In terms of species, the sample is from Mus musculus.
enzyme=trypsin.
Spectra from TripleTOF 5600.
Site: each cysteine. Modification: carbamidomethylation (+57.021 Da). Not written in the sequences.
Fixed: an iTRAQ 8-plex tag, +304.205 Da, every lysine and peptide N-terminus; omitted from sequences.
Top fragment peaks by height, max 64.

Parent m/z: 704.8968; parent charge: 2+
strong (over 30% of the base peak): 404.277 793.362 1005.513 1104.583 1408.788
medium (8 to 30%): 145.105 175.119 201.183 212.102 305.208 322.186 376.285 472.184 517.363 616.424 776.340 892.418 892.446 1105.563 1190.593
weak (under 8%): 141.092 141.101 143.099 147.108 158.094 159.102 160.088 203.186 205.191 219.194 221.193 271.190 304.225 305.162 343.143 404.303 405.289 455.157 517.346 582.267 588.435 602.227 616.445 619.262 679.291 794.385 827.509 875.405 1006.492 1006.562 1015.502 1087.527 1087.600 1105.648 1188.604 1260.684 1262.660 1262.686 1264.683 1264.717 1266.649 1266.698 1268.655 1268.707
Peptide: VIVPNMEFR [secure, 99%]
PTMs: only the fixed ones
Precursor error: -4.3 ppm
Bond coverage: 6 of 8
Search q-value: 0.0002
Protein's organism: Mus musculus
Order not shown by the fragments: P4-N5, M6-E7
Fragment ions:
y1-NH3	158.094
y1	175.119
y2-NH3	305.162
cleaved tag	305.208
y2	322.186
internal-PNM	343.143
a1	376.285
b1	404.277
internal-PNME	472.184
b2	517.363
y4	582.267
a3	588.435
b3	616.424
y5-NH3	679.291
y6-NH3	776.340
y6	793.362
b5	827.509
y7-NH3	875.405
y7	892.446
y8	1005.513
b7	1087.600
p	1408.788